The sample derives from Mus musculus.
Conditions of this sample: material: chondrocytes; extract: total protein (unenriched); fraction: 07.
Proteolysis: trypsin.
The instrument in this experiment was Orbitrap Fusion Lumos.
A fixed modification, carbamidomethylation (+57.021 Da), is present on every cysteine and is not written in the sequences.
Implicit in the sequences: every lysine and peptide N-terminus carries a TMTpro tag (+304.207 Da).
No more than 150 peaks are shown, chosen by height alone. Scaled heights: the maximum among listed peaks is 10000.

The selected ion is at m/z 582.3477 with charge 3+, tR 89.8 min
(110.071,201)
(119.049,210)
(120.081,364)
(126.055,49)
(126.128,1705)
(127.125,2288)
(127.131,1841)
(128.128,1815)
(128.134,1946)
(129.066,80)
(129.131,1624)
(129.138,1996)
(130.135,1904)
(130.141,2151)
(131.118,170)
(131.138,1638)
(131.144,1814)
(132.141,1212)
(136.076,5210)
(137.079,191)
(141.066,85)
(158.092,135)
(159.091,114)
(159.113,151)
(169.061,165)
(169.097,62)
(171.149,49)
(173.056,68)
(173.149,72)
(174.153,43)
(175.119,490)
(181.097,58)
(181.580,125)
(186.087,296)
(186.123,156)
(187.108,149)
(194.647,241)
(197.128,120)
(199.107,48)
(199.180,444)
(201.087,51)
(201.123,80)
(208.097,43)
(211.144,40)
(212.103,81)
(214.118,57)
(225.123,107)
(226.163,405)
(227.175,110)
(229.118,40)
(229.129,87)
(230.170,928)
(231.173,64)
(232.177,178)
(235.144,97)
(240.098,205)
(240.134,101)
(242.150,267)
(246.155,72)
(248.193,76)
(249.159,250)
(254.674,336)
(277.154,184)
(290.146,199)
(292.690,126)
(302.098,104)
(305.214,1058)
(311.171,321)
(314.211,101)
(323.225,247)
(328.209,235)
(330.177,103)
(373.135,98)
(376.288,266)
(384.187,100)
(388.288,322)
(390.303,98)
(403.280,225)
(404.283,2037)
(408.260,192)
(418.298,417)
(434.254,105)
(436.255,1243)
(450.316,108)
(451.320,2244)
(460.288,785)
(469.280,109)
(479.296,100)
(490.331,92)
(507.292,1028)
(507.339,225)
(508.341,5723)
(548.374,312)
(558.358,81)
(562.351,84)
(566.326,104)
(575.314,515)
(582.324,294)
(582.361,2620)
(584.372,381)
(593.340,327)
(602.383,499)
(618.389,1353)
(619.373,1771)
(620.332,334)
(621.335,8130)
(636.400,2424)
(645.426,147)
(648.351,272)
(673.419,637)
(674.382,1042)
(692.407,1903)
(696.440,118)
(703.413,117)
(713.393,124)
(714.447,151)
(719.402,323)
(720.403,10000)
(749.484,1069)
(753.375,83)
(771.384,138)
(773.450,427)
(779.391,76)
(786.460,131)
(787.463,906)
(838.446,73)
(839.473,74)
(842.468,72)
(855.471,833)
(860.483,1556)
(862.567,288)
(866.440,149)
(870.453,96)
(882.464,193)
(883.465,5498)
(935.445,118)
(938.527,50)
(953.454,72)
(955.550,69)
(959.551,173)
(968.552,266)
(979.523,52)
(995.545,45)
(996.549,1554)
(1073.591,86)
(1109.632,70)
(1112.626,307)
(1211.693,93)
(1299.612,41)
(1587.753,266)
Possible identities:
#1 MANVYLIQGK	0.99
Modifications: only the fixed ones
Calculated monoisotopic mass: 1744.0203 Da
Precursor mass error: +0.6 ppm
Bond coverage: 9 of 9
From protein: Procollagen-lysine,2-oxoglutarate 5-dioxygenase 2 (Plod2, Q9R0B9)
Residues: 461-470
Observed mass: 1744.021 Da
Termini: one end was not made by the enzyme
Order taken from the database: none
Fragment assignments: y1 at 451.320 | y1 2+ at 226.163 | y2 at 508.341 | y2 2+ at 254.674 | y3 at 636.400 | y4 at 749.484 | y5 at 862.567 | b1 at 436.255 | b2 at 507.292 | b3 at 621.335 | b4 at 720.403 | b5 at 883.465 | b6 at 996.549 | b7 at 1109.632 | y2-H2O at 490.331 | y3-H2O at 618.389 | y3-NH3 at 619.373 | b5-NH3 at 866.440 | b6-NH3 at 979.523 | a1 at 408.260 | a2 at 479.296 | a3 at 593.340 | a4 at 692.407 | a5 at 855.471 | a6 at 968.552 | int(AN-CO) at 158.092 | int(AN) at 186.087 | int(NV-CO) at 186.123 | int(LI-CO) at 199.180 | int(NV) at 214.118 | int(LI) at 227.175 | int(IQ) at 242.150 | int(YL-CO) at 249.159 | int(YL) at 277.154 | Imm-Y at 136.076 | intact tag at 305.214 | reporter at 126.128 | reporter at 127.125 | reporter at 127.131 | reporter at 128.128 | reporter at 128.134 | reporter at 129.131 | reporter at 129.138 | reporter at 130.135 | reporter at 130.141 | reporter at 131.138 | reporter at 131.144 | reporter at 132.141 | Imm-Y isotope at 137.079